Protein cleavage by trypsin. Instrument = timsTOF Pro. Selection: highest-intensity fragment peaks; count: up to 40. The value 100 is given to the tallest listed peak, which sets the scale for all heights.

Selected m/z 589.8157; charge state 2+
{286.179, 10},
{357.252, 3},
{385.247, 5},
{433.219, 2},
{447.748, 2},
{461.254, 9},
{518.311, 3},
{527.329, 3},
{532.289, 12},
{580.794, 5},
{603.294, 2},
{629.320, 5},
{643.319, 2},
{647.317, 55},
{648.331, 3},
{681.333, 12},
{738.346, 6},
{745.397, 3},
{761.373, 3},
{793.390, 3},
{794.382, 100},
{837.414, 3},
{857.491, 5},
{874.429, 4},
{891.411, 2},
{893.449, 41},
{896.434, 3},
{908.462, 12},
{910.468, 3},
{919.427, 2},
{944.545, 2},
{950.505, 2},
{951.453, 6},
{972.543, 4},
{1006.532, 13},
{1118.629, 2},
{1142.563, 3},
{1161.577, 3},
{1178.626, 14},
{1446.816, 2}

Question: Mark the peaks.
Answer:
461.254 y5
532.289 y6
647.317 y7
794.382 y8
893.449 y9
1006.532 y10
286.179 b3
385.247 b4
357.252 a4
1178.626 p

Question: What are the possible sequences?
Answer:
- TALVFN[+0.9840]ATGAGR: very strong